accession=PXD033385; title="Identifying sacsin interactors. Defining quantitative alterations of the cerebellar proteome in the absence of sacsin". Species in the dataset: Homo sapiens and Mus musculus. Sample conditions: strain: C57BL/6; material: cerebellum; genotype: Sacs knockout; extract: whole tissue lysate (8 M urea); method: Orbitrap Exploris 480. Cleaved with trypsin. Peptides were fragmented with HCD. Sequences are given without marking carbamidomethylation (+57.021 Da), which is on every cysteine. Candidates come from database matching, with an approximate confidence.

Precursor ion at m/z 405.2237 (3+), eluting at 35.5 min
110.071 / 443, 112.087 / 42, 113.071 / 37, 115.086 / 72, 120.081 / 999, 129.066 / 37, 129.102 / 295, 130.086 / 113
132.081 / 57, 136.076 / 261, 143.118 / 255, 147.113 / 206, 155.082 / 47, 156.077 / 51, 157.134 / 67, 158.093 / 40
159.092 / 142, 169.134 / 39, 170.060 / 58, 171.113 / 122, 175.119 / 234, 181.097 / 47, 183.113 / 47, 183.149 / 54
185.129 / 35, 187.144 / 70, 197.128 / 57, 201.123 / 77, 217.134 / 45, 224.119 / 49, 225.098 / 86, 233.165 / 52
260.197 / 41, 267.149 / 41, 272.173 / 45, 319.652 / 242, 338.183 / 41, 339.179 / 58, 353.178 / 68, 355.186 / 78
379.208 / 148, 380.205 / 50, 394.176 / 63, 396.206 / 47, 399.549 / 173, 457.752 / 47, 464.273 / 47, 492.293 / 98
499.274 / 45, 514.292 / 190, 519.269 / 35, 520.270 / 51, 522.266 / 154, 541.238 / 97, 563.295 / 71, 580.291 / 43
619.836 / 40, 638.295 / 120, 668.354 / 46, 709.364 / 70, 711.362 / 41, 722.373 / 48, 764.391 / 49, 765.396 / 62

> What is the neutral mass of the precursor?
By the relation M = (m/z − 1.00728) × 3, M is 1212.649 Da.

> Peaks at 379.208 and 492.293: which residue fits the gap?
The gap comes to 113.085. The residue that fits is leucine or isoleucine (L/I), residue mass 113.084.

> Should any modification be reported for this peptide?
No reportable modification.

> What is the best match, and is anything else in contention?
1) WLREHLGFR, 99%

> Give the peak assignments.
175.119 is y1 | 379.208 is y3 | 492.293 is y4 | 457.752 is y7 2+ | 514.292 is y8 2+ | 722.373 is b5 | 158.093 is y1-NH3 | 353.178 is b5-NH3 2+ | 272.173 is a2 | 399.549 is precursor-NH3 3+ | 143.118 is LG-CO internal | 171.113 is LG internal | 110.071 is imm H | 112.087 is imm R-NH3 | 120.081 is imm F | 159.092 is imm W

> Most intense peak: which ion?
Ion: imm F. m/z: 120.081. Corresponds to the immonium ion of phenylalanine.

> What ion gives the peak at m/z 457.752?
Ion: y7 2+. m/z: 457.752. Corresponds to the last 7 residues (REHLGFR), charge 2+.

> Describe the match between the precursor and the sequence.
The computed m/z is 405.2245; the error is therefore -1.9 ppm.